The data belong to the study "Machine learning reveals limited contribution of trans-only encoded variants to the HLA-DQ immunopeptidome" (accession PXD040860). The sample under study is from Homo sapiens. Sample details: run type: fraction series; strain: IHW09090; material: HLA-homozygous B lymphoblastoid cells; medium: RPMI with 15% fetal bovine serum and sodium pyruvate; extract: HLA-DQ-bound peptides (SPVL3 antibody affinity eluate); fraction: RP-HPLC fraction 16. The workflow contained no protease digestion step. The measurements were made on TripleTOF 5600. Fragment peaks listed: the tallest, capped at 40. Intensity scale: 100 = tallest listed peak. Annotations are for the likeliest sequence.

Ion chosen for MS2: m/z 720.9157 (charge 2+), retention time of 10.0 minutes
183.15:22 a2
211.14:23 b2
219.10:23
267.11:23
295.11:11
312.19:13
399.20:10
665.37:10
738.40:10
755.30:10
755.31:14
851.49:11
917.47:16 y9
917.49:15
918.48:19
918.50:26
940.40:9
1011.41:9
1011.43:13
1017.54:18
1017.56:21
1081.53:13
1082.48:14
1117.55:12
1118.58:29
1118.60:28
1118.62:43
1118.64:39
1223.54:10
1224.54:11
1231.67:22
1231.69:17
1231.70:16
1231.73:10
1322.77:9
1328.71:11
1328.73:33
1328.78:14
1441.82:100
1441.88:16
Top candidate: IPITVKDRAGQAAT
How sure: 55%
Neutral mass: 1439.817 Da